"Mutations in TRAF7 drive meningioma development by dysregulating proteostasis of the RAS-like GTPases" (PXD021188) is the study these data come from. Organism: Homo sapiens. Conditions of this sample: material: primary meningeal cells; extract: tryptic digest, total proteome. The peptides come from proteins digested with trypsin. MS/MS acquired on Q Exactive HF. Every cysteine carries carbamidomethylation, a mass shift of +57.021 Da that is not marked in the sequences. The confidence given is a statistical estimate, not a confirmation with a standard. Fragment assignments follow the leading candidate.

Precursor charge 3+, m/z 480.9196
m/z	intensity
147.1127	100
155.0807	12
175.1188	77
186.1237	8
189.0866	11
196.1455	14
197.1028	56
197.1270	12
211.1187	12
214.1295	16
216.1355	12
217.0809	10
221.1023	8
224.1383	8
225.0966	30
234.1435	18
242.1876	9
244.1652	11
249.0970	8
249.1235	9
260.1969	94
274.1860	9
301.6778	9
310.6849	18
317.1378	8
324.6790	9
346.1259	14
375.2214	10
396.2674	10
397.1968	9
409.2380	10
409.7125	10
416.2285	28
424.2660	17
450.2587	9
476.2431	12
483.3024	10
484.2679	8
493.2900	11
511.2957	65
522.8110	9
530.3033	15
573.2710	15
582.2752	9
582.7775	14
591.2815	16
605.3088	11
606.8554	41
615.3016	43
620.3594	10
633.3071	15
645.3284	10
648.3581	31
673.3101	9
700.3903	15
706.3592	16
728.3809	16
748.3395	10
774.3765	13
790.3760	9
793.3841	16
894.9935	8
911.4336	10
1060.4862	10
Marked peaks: 147.1127 y1 | 260.1969 y2 | 375.2214 y3 | 605.3088 y5 | 706.3592 y6 | 793.3841 y7 | 397.1968 y7 2+ | 214.1295 b2 | 424.2660 b4 | 511.2957 b5 | 648.3581 b6 | 324.6790 b6 2+ | 591.2815 b11 2+ | 242.1876 y2-H2O | 197.1028 b2-NH3 | 493.2900 b5-H2O | 409.7125 b8-H2O 2+ | 582.2752 b11-H2O 2+ | 582.7775 b11-NH3 2+ | 396.2674 a4 | 483.3024 a5 | 620.3594 a6 | 189.0866 int. ST | 225.0966 int. SH | 346.1259 int. TED
Possible peptides:
1) GRPISHSTTEDLK (confidence 99%)
Formula: C60H101N19O22
Precursor mass error: +0.1 ppm
Share of listed intensity explained: 51%
Bond coverage: 9 of 12
Protein: ESF1 homolog (ESF1, Q9H501)
Location: 57-69
Measured neutral mass: 1439.737 Da